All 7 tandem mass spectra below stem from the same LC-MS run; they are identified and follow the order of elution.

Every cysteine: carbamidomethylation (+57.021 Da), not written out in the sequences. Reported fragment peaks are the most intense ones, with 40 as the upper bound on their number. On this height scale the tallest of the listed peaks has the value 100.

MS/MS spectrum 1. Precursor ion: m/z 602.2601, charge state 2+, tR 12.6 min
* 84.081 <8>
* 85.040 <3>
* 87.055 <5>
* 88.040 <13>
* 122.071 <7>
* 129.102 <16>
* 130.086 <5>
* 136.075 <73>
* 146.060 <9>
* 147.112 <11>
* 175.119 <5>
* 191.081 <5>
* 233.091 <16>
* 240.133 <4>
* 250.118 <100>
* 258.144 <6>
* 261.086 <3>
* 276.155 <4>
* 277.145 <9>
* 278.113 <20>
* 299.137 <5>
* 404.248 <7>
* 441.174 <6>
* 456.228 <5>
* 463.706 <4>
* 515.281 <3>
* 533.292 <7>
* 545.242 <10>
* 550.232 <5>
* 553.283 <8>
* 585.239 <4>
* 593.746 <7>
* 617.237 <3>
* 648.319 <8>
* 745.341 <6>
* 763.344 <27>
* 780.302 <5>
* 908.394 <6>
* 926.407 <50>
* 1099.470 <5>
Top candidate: NYYDDEKEK, confident
Monoisotopic mass: 1202.5091 Da
Intensity explained: 80%
Cleavages seen: 8 of 8
Precursor neutral mass: 1202.506 Da
Peak identities: 250.118 [a2] | 136.075 [immonium Y] | 926.407 [y7] | 763.344 [y6] | 278.113 [b2] | 129.102 [y1-H2O] | 88.040 [immonium D] | 147.112 [y1] | 545.242 [y8²⁺] | 84.081 [immonium K-NH3] | 648.319 [y5] | 533.292 [y4] | 593.746 [prec-NH3²⁺] | 404.248 [y3] | 441.174 [b3] | 258.144 [y2-H2O] | 745.341 [y6-H2O] | 908.394 [y7-H2O] | 87.055 [a1] | 130.086 [y1-NH3] | 276.155 [y2] | 463.706 [y7²⁺] | 261.086 [b2-NH3] | 515.281 [y4-H2O]

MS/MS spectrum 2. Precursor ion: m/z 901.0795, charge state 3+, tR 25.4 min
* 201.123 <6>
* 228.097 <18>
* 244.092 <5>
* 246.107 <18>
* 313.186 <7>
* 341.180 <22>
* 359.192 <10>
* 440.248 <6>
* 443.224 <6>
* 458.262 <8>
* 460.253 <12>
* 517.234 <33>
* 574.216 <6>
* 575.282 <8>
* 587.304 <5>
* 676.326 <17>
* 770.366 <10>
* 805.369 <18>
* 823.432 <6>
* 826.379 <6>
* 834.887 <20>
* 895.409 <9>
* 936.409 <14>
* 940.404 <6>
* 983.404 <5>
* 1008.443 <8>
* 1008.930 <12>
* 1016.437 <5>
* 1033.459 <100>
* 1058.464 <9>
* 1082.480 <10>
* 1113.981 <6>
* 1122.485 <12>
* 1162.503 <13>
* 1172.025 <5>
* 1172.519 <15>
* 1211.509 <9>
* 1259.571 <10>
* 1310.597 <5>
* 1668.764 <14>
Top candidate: SASLVEVHKSEENEEPMETDQNAK, confident
Monoisotopic mass: 2700.2185 Da
Intensity explained: 86%
Cleavages seen: 13 of 23
Precursor neutral mass: 2700.217 Da
Peak identities: 1033.459 [y9] | 517.234 [y9²⁺] | 341.180 [b4-H2O] | 834.887 [b15²⁺] | 805.369 [y7] | 228.097 [b3-H2O] | 246.107 [b3] | 676.326 [y6] | 1172.519 [y20²⁺ 13C] | 1668.764 [b15] | 936.409 [y8] | 1162.503 [y10] | 1122.485 [y19²⁺] | 460.253 [y4] | 359.192 [b4] | 770.366 [b14²⁺] | 895.409 [prec-NH3³⁺] | 458.262 [b5] | 575.282 [y5] | 1008.443 [y17²⁺] | 440.248 [b5-H2O] | 823.432 [b8] | 443.224 [y4-NH3] | 826.379 [b15-NH3²⁺] | 574.216 [internal PMETD] | 1113.981 [y19-NH3²⁺] | 201.123 [y2-NH3] | 1172.025 [y20²⁺] | 244.092 [internal EN] | 1016.437 [y9-NH3] | 587.304 [b6]

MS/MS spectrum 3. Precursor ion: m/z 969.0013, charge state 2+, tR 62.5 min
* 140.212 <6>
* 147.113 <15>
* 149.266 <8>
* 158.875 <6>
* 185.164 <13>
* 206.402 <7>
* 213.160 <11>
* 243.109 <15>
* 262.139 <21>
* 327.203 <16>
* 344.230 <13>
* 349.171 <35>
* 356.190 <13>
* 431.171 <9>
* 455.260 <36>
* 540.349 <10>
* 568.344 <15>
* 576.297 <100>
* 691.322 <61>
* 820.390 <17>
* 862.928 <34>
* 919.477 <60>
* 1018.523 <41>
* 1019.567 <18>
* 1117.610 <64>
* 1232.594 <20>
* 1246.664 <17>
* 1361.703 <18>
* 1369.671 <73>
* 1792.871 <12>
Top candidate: LVNQLHDVVVEN[+0.9840]NLSDK, confident
Monoisotopic mass: 1935.9902 Da
Intensity explained: 67%
Cleavages seen: 10 of 16
Precursor neutral mass: 1935.988 Da
Peak identities: 576.297 [y5] | 1369.671 [y12] | 691.322 [y6] | 455.260 [b4] | 349.171 [y3] | 862.928 [y15²⁺] | 262.139 [y2] | 1232.594 [y11] | 1361.703 [b12] | 1246.664 [b11] | 327.203 [b3] | 568.344 [b5] | 243.109 [internal NQ] | 147.113 [y1] | 185.164 [a2] | 356.190 [internal NQL] | 213.160 [b2] | 540.349 [a5]

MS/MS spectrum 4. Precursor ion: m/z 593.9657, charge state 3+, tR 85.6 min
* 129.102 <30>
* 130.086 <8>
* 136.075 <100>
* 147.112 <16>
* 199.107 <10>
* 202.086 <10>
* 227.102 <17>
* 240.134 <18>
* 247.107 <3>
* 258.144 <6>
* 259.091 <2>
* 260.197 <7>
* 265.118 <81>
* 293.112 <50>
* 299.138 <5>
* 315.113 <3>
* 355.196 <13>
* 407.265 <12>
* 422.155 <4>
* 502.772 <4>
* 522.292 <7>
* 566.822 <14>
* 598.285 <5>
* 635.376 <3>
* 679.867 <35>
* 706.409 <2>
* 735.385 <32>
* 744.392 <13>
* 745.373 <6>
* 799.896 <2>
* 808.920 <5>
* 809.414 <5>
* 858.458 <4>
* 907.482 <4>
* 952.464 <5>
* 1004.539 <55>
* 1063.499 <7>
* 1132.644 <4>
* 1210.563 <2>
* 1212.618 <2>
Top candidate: YEEPEKPNSALDFLK, confident
Monoisotopic mass: 1778.8727 Da
Intensity explained: 91%
Cleavages seen: 11 of 14
Precursor neutral mass: 1778.875 Da
Peak identities: 136.075 [immonium Y] | 265.118 [a2] | 1004.539 [y9] | 293.112 [b2] | 679.867 [y12²⁺] | 735.385 [y13-H2O²⁺] | 129.102 [y1-H2O] | 240.134 [internal EK-H2O] | 227.102 [internal EP] | 147.112 [y1] | 566.822 [y10²⁺] | 744.392 [y13²⁺] | 355.196 [internal PEK] | 407.265 [y3] | 199.107 [internal EP-CO] | 130.086 [y1-NH3] | 522.292 [y4] | 260.197 [y2] | 258.144 [internal EK] | 598.285 [internal PNSALD] | 422.155 [b3] | 907.482 [y8] | 1132.644 [y10] | 502.772 [y9²⁺] | 635.376 [y5] | 799.896 [y14-H2O²⁺] | 259.091 [internal EE] | 706.409 [y6]

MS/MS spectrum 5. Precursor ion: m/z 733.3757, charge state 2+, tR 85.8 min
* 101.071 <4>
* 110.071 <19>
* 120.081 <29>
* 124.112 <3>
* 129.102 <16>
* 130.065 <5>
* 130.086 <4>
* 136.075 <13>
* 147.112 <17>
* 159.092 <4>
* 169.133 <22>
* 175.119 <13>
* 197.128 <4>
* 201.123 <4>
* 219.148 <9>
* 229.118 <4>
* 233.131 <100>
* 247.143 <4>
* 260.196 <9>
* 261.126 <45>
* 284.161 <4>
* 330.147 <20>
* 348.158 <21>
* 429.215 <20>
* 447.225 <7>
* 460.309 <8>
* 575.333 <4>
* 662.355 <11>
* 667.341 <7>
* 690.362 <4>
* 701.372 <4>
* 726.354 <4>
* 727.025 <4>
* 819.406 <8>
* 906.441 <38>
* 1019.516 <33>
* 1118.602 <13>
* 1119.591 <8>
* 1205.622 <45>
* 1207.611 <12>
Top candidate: M[+15.9949]ISVISEDDSIIK, confident
Monoisotopic mass: 1464.7382 Da
Intensity explained: 71%
Cleavages seen: 10 of 12
Precursor neutral mass: 1464.737 Da
Peak identities: 233.131 [a2] | 261.126 [b2] | 1205.622 [y11] | 906.441 [y8] | 1019.516 [y9] | 348.158 [b3] | 429.215 [b4-H2O] | 330.147 [b3-H2O] | 147.112 [y1] | 129.102 [y1-H2O] | 1118.602 [y10] | 260.196 [y2] | 460.309 [y4] | 819.406 [y7] | 447.225 [b4] | 701.372 [prec-CH4SO²⁺] | 130.086 [y1-NH3] | 197.128 [b2-CH4SO] | 201.123 [internal IS] | 284.161 [b3-CH4SO] | 690.362 [y6] | 575.333 [y5]

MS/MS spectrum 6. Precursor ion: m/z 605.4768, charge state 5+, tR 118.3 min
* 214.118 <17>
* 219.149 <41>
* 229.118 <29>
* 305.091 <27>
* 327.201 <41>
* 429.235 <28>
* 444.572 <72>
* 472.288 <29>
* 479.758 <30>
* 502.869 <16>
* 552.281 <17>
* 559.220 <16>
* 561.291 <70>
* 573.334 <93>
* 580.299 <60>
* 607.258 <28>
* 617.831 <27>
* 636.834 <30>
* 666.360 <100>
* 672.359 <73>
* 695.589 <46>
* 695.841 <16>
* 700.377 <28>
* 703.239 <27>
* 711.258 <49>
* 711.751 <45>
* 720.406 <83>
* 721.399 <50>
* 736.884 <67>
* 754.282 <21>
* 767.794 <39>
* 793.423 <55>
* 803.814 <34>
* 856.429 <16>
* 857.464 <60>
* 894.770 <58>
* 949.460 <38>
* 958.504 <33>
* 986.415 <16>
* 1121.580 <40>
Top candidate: CSGMDNDFHHYGLASPIYTHFTSPIR, fairly confident
Monoisotopic mass: 3022.3490 Da
Intensity explained: 55%
Cleavages seen: 11 of 25
Precursor neutral mass: 3022.348 Da
Peak identities: 666.360 [y11²⁺] | 573.334 [y5] | 720.406 [y6] | 444.572 [y11³⁺] | 561.291 [y9²⁺] | 736.884 [y13-NH3²⁺] | 857.464 [y7] | 793.423 [y14-NH3²⁺] | 711.258 [b12²⁺] | 1121.580 [y9] | 767.794 [b13²⁺] | 958.504 [y8] | 479.758 [y8²⁺] | 472.288 [y4] | 429.235 [y7²⁺] | 305.091 [b3] | 617.831 [y10²⁺] | 552.281 [y9-H2O²⁺]

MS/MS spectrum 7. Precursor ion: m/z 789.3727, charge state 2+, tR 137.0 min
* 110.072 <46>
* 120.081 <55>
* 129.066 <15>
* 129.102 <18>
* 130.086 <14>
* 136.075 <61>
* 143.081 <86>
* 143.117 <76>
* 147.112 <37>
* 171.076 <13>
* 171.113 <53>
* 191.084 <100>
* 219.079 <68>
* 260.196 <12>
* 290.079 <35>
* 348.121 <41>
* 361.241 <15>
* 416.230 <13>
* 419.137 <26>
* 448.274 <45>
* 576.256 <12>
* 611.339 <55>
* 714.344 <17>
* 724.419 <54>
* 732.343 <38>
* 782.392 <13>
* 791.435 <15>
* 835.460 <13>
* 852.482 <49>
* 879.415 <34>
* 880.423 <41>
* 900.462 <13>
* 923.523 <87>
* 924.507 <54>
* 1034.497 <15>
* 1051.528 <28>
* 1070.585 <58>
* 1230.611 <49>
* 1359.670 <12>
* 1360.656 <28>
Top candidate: SMECFAQLYSTLK, confident
Monoisotopic mass: 1576.7266 Da
Intensity explained: 58%
Cleavages seen: 11 of 12
Precursor neutral mass: 1576.731 Da
Peak identities: 191.084 [a2] | 923.523 [y8] | 219.079 [b2] | 136.075 [immonium Y] | 1070.585 [y9] | 611.339 [y5] | 120.081 [immonium F] | 724.419 [y6] | 852.482 [y7] | 1230.611 [y10] | 448.274 [y4] | 348.121 [b3] | 147.112 [y1] | 290.079 [internal EC] | 129.102 [y1-H2O] | 361.241 [y3] | 130.086 [y1-NH3] | 835.460 [y7-NH3] | 1359.670 [y11] | 260.196 [y2]

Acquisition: Source species: Homo sapiens. Conditions of this sample: strain: K562; treatment: none (nuclear proteome); extract: nuclear extract, FASP digest; method: label-free, SAX fractionation; fraction: SAX pH 4. Peptide fragmentation: HCD.